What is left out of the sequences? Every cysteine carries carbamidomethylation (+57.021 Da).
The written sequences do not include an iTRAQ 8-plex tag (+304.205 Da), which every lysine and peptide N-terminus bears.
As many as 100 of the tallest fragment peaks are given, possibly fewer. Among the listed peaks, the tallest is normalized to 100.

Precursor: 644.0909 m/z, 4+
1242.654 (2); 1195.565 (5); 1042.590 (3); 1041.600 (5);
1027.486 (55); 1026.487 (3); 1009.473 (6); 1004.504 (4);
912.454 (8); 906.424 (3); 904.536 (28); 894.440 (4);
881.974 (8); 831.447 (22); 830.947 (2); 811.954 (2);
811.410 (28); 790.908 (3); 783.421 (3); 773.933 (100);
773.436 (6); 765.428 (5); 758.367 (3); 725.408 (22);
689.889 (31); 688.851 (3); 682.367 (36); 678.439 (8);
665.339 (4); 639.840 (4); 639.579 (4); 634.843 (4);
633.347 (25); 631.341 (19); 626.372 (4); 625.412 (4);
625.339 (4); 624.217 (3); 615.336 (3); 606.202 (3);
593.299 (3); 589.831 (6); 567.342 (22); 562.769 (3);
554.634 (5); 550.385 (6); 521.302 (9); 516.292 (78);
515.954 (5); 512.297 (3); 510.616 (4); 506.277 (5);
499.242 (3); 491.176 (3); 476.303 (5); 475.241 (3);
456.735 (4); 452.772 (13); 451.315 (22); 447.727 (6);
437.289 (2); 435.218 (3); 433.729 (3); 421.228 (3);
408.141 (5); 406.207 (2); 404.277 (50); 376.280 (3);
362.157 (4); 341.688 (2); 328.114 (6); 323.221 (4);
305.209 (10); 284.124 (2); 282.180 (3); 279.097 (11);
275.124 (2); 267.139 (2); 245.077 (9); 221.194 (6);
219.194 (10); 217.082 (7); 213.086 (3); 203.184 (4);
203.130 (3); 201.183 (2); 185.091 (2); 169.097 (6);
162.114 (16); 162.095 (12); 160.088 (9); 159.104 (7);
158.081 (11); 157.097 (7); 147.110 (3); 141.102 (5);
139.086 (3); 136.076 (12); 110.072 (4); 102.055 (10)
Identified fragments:
451.315: y(1) +K
550.385: y(2) +V
678.439: y(3) +Q
904.536: y(5) +PE
452.772: y(5)++
1041.600: y(6) +H
521.302: y(6)++
589.831: y(7)++ +H
633.347: y(8)++ +S
689.889: y(9)++ +I
725.408: y(10)++ +A
773.933: y(11)++ +P
516.292: y(11)+++
831.447: y(12)++ +D
554.634: y(12)+++
881.974: y(13)++ +T
404.277: b(1) +V
567.342: b(2) +Y
682.367: b(3) +D
811.410: b(4) +E
912.454: b(5) +T
1027.486: b(6) +D
1195.565: b(8) +PA
512.297: y(6)-H2O++
894.440: b(5)-H2O
1009.473: b(6)-H2O
783.421: a(4)
141.102: PA-CO internal
169.097: PA internal
185.091: DP-CO internal
213.086: DP internal
217.082: TD internal
245.077: DE internal
275.124: HH internal
279.097: YD internal
282.180: PAI internal
284.124: DPA internal
362.157: SHH internal
408.141: YDE internal
475.241: ISHH internal
102.055: Imm-E
110.072: Imm-H
136.076: Imm-Y
305.209: whole tag
Sequence: VYDETDPAISHHPEQVK
Posterior probability: 99%
Mods: only the fixed ones | Mass error: -1.5 ppm | Explained intensity: 73% | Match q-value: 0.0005 | Species: Phaeodactylum tricornutum | Order not fixed by the main ion series: P13-E14

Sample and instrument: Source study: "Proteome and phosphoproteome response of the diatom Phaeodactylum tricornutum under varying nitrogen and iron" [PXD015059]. Organism of origin: Phaeodactylum tricornutum. Conditions of this sample: material: cells. Digestion protease: trypsin. The measurements were made on LTQ Orbitrap Velos.